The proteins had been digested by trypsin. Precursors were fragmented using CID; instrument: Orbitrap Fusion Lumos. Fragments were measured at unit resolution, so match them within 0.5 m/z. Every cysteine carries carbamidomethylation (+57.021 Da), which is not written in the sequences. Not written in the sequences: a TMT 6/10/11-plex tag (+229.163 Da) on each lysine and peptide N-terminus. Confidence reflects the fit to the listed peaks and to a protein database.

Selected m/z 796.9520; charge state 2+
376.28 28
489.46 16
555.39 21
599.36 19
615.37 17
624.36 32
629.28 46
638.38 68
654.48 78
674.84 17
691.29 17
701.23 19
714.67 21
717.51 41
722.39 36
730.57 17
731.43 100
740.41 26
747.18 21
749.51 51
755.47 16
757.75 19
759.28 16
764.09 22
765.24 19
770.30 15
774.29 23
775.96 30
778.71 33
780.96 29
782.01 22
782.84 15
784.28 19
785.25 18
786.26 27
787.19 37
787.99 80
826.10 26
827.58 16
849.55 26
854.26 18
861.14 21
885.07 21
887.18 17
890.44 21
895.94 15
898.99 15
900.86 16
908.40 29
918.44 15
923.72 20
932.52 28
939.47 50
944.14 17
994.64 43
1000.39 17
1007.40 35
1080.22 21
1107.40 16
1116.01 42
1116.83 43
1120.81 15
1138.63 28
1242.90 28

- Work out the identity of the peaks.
  599.36: y5
939.47: y8
555.39: b3
654.48: b4
994.64: b7
1138.63: b9
638.38: b10(2+)
731.43: b11(2+)
787.99: p-H2O(2+)

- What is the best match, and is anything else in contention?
  LLVVPQDGSHWL - very strong, 99%

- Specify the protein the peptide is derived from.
  UDP-glucuronosyltransferase 1A6 (Ugt1a6, P08430), residues 28 to 39; the same sequence is also encoded elsewhere (other genes: 2).

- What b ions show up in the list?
  b3, b4, b7, b9, b10 and b11.

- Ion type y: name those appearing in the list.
  y5 and y8.

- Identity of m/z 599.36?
  The ion y5 accounts for m/z 599.36: the last 5 residues (GSHWL), charge 1+.